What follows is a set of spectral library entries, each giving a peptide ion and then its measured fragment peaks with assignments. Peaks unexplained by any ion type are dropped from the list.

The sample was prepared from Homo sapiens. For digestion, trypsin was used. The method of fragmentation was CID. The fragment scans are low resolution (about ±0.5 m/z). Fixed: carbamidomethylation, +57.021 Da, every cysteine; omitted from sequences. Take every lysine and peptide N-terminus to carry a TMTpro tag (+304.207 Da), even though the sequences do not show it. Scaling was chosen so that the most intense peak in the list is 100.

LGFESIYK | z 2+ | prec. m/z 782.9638
    (390.3, 16) [a1]
    (418.3, 49) [b1]
    (451.3, 70) [y1]
    (452.2, 11) [y1 M+1]
    (475.2, 16) [b2]
    (594.3, 10) [a3]
    (614.4, 96) [y2]
    (615.3, 17) [y2 M+1]
    (622.3, 28) [b3]
    (727.4, 26) [y3]
    (751.4, 65) [b4]
    (752.3, 20) [b4 M+1]
    (773.9, 32) [prec-H2O²⁺]
    (814.5, 59) [y4]
    (815.4, 11) [y4 M+1]
    (820.4, 14) [b5-H2O]
    (838.5, 35) [b5]
    (839.5, 15) [b5 M+1]
    (923.5, 9) [a6]
    (933.5, 35) [b6-H2O]
    (934.4, 8) [b6-H2O M+1]
    (943.5, 23) [y5]
    (951.5, 50) [b6]
    (952.5, 15) [b6 M+1]
    (1090.6, 13) [y6]
    (1096.5, 12) [b7-H2O]
    (1114.6, 54) [b7]
    (1115.6, 16) [b7 M+1]
    (1147.6, 100) [y7]
    (1148.6, 26) [y7 M+1]
How sure: confident, 99%

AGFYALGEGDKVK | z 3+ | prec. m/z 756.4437
    (451.3, 100) [y1]
    (491.8, 85) [y3²⁺]
    (548.3, 29) [b8-H2O²⁺]
    (550.4, 34) [y2]
    (670.9, 57) [y7²⁺]
    (743.4, 38) [b4]
    (814.4, 44) [b5]
    (859.4, 37) [b11²⁺]
    (909.0, 75) [b12²⁺]
    (927.4, 46) [b6]
    (946.5, 48) [y12²⁺]
    (982.6, 46) [y3]
    (1285.6, 55) [b10]
How sure: confident, 99%

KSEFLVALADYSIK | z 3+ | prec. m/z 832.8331
    (451.3, 92) [y1]
    (452.2, 14) [y1 M+1]
    (564.4, 49) [y2]
    (565.3, 13) [y2 M+1]
    (607.3, 34) [b5²⁺]
    (651.4, 67) [y3]
    (652.4, 17) [y3 M+1]
    (656.8, 55) [b6²⁺]
    (692.4, 100) [b7²⁺]
    (748.9, 94) [b8²⁺]
    (784.5, 90) [b9²⁺]
    (814.5, 77) [y4]
    (815.5, 22) [y4 M+1]
    (841.9, 57) [b10²⁺]
    (923.5, 52) [b11²⁺]
    (929.5, 63) [y5]
    (930.4, 16) [y5 M+1]
    (967.0, 58) [b12²⁺]
    (1000.5, 56) [y6]
    (1001.5, 15) [y6 M+1]
    (1023.5, 23) [b13²⁺]
    (1113.6, 22) [y7]
    (1184.7, 23) [y8]
How sure: confident, 99%

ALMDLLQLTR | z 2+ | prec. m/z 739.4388
    (376.3, 100) [b1]
    (489.3, 69) [b2]
    (592.3, 26) [a3]
    (620.4, 42) [b3]
    (730.3, 39) [prec-H2O²⁺]
    (743.4, 28) [y6]
    (848.5, 68) [b5]
    (858.4, 47) [y7]
    (961.5, 83) [b6]
    (989.5, 51) [y8]
    (990.6, 20) [y8 M+1]
    (1089.6, 51) [b7]
    (1102.6, 98) [y9]
    (1103.6, 37) [y9 M+1]
How sure: confident, 99%

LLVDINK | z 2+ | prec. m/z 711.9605
    (390.2, 17) [a1]
    (418.3, 61) [b1]
    (451.3, 42) [y1]
    (452.3, 7) [y1 M+1]
    (531.3, 47) [b2]
    (548.4, 16) [y2-NH3]
    (565.3, 32) [y2]
    (566.3, 8) [y2 M+1]
    (630.5, 47) [b3]
    (661.4, 7) [y3-NH3]
    (678.4, 100) [y3]
    (679.3, 11) [y3 M+1]
    (703.3, 41) [prec-H2O²⁺]
    (745.4, 85) [b4]
    (746.4, 16) [b4 M+1]
    (793.5, 54) [y4]
    (794.3, 10) [y4 M+1]
    (858.5, 24) [b5]
    (892.5, 48) [y5]
    (893.4, 9) [y5 M+1]
    (972.5, 17) [b6]
    (1005.6, 85) [y6]
    (1006.6, 13) [y6 M+1]
How sure: confident, 99%